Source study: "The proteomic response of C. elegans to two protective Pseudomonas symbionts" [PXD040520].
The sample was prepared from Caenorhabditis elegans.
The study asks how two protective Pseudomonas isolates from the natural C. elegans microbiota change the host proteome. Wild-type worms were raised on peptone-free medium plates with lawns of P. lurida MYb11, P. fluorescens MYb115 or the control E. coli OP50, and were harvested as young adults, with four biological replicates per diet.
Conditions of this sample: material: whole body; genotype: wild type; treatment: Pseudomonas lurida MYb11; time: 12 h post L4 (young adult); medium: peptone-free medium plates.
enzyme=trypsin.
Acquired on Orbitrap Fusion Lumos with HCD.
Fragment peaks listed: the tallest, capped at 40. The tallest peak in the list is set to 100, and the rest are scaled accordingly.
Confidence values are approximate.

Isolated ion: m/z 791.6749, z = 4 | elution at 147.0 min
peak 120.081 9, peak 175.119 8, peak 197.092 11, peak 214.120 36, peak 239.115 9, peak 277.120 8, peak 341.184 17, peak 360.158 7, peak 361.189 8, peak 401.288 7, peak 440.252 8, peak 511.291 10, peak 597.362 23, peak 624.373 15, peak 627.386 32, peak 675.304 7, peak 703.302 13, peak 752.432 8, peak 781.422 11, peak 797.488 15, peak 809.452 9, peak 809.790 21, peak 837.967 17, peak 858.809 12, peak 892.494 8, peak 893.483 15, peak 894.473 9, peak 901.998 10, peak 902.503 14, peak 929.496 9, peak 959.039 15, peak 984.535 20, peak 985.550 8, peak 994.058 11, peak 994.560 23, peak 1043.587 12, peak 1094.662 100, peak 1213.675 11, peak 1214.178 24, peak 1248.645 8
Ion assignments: 175.119 [y1] | 401.288 [y3] | 627.386 [y5] | 797.488 [y7] | 1094.662 [y10] | 781.422 [y14²⁺] | 837.967 [y15²⁺] | 901.998 [y16²⁺] | 994.058 [y18²⁺] | 1043.587 [y19²⁺] | 1213.675 [y22²⁺] | 809.452 [y22³⁺] | 214.120 [b2] | 361.189 [b3] | 1248.645 [b11] | 893.483 [y16-NH3²⁺] | 985.550 [y18-NH3²⁺] | 197.092 [b2-NH3] | 239.115 [int TH] | 277.120 [int FE] | 341.184 [int PDK] | 360.158 [int FPD] | 440.252 [int PDKV] | 511.291 [int PDKVA] | 624.373 [int PDKVAI] | 120.081 [immonium F] | 809.790 [y22³⁺ 13C] | 902.503 [y16²⁺ 13C] | 994.560 [y18²⁺ 13C] | 1214.178 [y22²⁺ 13C]
Proposed peptide: VNFETFPDKVAIQLNDTHPSIGIPELIR (99%)
Mods: none
Calculated mass: 3162.6713 Da
Mass error: -0.3 ppm
Matched intensity: 80%
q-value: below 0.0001
Organism: Caenorhabditis elegans